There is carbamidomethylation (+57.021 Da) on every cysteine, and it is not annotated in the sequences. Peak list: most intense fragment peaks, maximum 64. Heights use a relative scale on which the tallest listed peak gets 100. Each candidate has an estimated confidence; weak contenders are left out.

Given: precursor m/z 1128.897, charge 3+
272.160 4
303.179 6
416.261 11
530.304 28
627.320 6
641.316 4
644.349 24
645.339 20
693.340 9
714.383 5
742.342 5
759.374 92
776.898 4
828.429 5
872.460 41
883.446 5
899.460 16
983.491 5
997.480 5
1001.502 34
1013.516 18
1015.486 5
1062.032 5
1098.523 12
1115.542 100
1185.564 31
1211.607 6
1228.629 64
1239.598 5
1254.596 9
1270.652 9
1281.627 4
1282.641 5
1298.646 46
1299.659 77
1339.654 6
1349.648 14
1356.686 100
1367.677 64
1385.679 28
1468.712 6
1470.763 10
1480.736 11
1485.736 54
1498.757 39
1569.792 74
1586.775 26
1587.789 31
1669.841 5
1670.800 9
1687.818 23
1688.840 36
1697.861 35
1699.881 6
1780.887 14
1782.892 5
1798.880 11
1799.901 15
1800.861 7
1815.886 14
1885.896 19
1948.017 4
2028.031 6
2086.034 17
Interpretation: GLTQASRNANDGISIAQTTEGALNEIN(+0.98)NNLQR
Confidence: 80%
Other possibilities: GLTQASRNANDGISIAQTTEGALNEINN(+0.98)NLQR (prob. 15%)
Positional isomers that this scan does not fully resolve.
Measured neutral mass: 3383.669 Da
Matched peaks for the first candidate:
272.160 4 b3+
303.179 6 y2+
416.261 11 y3+
530.304 28 y4+
627.320 6 y5-NH3+
641.316 4 b13-NH3++
644.349 24 y5+
645.339 20 ?
693.340 9 b14++
714.383 5 b7+
742.342 5 y6-NH3+
759.374 92 y6+
776.898 4 b16-NH3++
828.429 5 b8+
872.460 41 y7+
883.446 5 ?
899.460 16 b9+
983.491 5 y8-H2O+
997.480 5 ?
1001.502 34 y8+
1013.516 18 b10+
1015.486 5 ?
1062.032 5 ?
1098.523 12 y9-NH3+
1115.542 100 y9+
1185.564 31 b12+
1211.607 6 y10-NH3+
1228.629 64 y10+
1239.598 5 ?
1254.596 9 ?
1270.652 9 a13+
1281.627 4 b13-NH3+
1282.641 5 y11-NH3+
1298.646 46 b13+
1299.659 77 y11+
1339.654 6 y12-NH3+
1349.648 14 ?
1356.686 100 y12+
1367.677 64 b14-H2O+
1385.679 28 b14+
1468.712 6 y13-NH3+
1470.763 10 a15+
1480.736 11 b15-H2O+
1485.736 54 y13+
1498.757 39 b15+
1569.792 74 b16+
1586.775 26 y14+
1587.789 31 y14+ M+1
1669.841 5 ?
1670.800 9 y15-NH3+
1687.818 23 y15+
1688.840 36 ?
1697.861 35 b17+
1699.881 6 ?
1780.887 14 b18-H2O+
1782.892 5 ?
1798.880 11 b18+
1799.901 15 ?
1800.861 7 ?
1815.886 14 y16+
1885.896 19 ?
1948.017 4 ?
2028.031 6 ?
2086.034 17 b21+

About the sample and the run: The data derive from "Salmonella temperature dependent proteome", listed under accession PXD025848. Organism(s): Salmonella enterica subsp. enterica serovar Typhimurium str. 14028S. The enzyme used for digestion was trypsin. Acquired on Q Exactive.